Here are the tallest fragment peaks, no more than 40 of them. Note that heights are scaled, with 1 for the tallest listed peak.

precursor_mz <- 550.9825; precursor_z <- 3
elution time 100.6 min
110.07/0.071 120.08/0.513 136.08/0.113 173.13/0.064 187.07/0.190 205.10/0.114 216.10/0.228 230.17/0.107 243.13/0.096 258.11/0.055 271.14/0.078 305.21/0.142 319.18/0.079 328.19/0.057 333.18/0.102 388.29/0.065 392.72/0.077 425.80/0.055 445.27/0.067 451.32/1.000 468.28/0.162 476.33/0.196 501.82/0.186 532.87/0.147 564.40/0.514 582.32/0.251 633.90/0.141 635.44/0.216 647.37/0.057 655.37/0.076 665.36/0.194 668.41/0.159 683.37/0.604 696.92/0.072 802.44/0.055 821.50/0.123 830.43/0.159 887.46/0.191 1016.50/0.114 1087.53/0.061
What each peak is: 451.32 [y1 +K[TMTpro]] | 564.40 [y2 +L] | 635.44 [y3 +A] | 821.50 [y5 +GE] | 468.28 [b1 +[TMTpro]-Y] | 582.32 [b2 +N] | 683.37 [b3 +T] | 830.43 [b4 +F] | 887.46 [b5 +G] | 1016.50 [b6 +E] | 1087.53 [b7 +A] | 665.36 [b3-H2O] | 655.37 [a3] | 802.44 [a4] | 187.07 [internal GE] | 205.10 [internal FG] | 216.10 [internal NT] | 258.11 [internal GEA] | 120.08 [imm. F] | 136.08 [imm. Y] | 305.21 [cleaved tag]
Match: [TMTpro]-YNTFGEALK[TMTpro]
Confidence: 99%
PTMs: a TMTpro tag on the N-terminus and a TMTpro tag on K9
Calculated monoisotopic mass: 1649.9274 Da
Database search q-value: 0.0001
Source protein: Carbonic anhydrase 3 (Ca3, P16015)
Precursor neutral mass: 1649.926 Da
Residues the ladder does not order: none

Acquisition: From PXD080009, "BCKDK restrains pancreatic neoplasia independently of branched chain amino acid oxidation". The sample originates from Mus musculus. Sample conditions: material: pancreas tissue; extract: phosphopeptide enrichment (Fe-NTA). Cleavage enzyme: trypsin. MS instrument: Orbitrap Fusion Lumos | fragmentation: HCD.